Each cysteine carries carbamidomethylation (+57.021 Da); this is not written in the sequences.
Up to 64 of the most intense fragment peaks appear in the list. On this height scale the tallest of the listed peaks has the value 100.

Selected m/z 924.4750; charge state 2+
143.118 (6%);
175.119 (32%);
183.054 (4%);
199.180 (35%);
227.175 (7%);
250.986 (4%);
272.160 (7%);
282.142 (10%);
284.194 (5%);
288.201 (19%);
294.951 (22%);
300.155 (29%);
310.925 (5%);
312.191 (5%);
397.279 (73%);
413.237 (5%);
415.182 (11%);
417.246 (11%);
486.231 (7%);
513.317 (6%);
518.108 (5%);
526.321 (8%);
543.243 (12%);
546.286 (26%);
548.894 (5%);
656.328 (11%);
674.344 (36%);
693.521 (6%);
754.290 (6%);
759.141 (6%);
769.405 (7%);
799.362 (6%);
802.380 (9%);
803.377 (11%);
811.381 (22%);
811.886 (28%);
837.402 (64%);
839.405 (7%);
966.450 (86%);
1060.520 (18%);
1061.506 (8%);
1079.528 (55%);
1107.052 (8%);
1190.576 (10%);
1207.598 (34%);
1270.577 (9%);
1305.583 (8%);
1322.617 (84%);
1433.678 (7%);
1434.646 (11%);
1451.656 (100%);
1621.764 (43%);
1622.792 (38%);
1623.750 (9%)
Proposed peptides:
  LIK[Acetyl]EDQLEYQEELR: 75%
  [Acetyl]-LIKEDQLEYQEELR: 20%
Protein: Dedicator of cytokinesis protein 10 (DOCK10, Q96BY6)
Location: 2118-2131
Organism: Homo sapiens
Neutral mass: 1846.935 Da
What each peak is (top candidate): immonium K(ac) at 143.118, y1 at 175.119, a2 at 199.180, b2 at 227.175, int(K[Acetyl]E-CO) at 272.160, int(K[Acetyl]E-H2O) at 282.142, int(IK[Acetyl]) at 284.194, y2 at 288.201, int(K[Acetyl]E) at 300.155, b3 at 397.279, int(IK[Acetyl]E) at 413.237, int(K[Acetyl]ED) at 415.182, y3 at 417.246, b4 at 526.321, y4 at 546.286, y5-H2O at 656.328, y5 at 674.344, b6 at 769.405, y12-H2O^2 at 802.380, y12^2 at 811.381, y12^2 isotope at 811.886, y6 at 837.402, y7 at 966.450, y8 at 1079.528, y9 at 1207.598, y10-NH3 at 1305.583, y10 at 1322.617, y11 at 1451.656, y12 at 1621.764

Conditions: Sample from Homo sapiens. Sample details: run type: fraction series; strain: Jurkat; material: cell lysate; extract: ubiquitinated peptides (COFRADIC enrichment); method: Q Exactive. Digestion was done with trypsin. Frag. method: HCD.